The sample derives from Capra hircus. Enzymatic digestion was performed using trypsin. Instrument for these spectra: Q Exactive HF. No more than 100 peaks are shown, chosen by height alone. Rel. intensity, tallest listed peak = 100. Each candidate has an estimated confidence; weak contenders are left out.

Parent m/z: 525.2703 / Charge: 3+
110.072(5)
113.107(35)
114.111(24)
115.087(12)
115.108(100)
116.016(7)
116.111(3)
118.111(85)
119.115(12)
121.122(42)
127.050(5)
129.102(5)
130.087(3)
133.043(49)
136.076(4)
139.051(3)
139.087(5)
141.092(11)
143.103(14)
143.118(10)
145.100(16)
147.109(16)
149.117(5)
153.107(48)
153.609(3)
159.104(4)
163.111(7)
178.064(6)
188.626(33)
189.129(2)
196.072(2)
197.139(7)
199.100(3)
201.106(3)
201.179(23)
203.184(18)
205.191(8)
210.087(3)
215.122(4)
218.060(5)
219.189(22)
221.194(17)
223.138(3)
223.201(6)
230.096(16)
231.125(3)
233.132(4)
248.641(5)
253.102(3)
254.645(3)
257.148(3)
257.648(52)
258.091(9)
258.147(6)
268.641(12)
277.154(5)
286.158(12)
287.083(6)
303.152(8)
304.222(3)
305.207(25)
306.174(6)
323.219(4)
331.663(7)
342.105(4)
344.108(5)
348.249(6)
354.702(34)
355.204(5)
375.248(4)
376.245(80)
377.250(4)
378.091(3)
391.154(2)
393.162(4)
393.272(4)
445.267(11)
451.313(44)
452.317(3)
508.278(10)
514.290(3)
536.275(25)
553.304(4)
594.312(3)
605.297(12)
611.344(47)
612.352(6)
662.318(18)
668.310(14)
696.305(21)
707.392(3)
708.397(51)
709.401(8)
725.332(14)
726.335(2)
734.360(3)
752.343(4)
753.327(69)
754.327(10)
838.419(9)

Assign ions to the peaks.
451.313 is y1+, 611.344 is y2+, 306.174 is y2++, 708.397 is y3+, 354.702 is y3++, 376.245 is b1+, 536.275 is b2+, 696.305 is b3+, 753.327 is b4+, 594.312 is y2-NH3+, 348.249 is a1+, 508.278 is a2+, 668.310 is a3+, 725.332 is a4+, 133.043 is C(cam) immonium, 305.207 is intact tag, 113.107 is reporter ion, 114.111 is reporter ion, 115.108 is reporter ion, 116.111 is reporter ion, 118.111 is reporter ion, 119.115 is reporter ion, 121.122 is reporter ion, 355.204 is y3++ 13C, 377.250 is b1+ 13C, 452.317 is y1+ 13C, 612.352 is y2+ 13C, 709.401 is y3+ 13C, 726.335 is a4+ 13C, 754.327 is b4+ 13C

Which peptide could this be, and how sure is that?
{"[iTRAQ8plex]-AC[Carbamidomethyl]C[Carbamidomethyl]GIPC[Carbamidomethyl]K[iTRAQ8plex]": "99%"}

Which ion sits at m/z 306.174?
m/z 306.174 is due to y2++, that is, the last 2 residues (CK), charge 2+.